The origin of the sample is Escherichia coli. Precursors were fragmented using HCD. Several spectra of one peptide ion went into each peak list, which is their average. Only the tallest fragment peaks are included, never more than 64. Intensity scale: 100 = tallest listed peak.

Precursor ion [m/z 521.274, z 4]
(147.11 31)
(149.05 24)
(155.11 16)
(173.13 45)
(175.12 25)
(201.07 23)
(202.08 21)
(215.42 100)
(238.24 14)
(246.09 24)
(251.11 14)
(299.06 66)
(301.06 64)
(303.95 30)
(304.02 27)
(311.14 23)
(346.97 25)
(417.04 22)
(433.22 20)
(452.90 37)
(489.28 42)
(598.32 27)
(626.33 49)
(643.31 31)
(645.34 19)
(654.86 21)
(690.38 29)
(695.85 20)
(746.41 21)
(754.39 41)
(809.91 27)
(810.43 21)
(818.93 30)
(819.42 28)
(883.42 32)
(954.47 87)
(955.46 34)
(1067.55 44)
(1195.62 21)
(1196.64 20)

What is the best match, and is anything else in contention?
1. MNSIEQALKIAEQHNISR (99%)

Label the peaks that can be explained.
y8 954.47
y5 626.33
y9 1067.55
y4 489.28
y6 754.39
y7 883.42
y14++ 818.93
y12++ 690.38
y14++ isotope 819.42
y14-H2O++ 809.91
y10++ 598.32
y1 175.12
b2 246.09
y14-NH3++ 810.43
y11++ 654.86
y10 1195.62
internal NS 202.08
y7-H2O++ 433.22
y10 isotope 1196.64

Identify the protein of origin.
ECA polysaccharide chain length modulation protein (wzzE, P0AG00), residues 224 to 241.

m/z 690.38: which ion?
Ion y12++ is the peak at m/z 690.38: the last 12 residues (ALKIAEQHNISR), charge 2+.

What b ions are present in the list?
b2.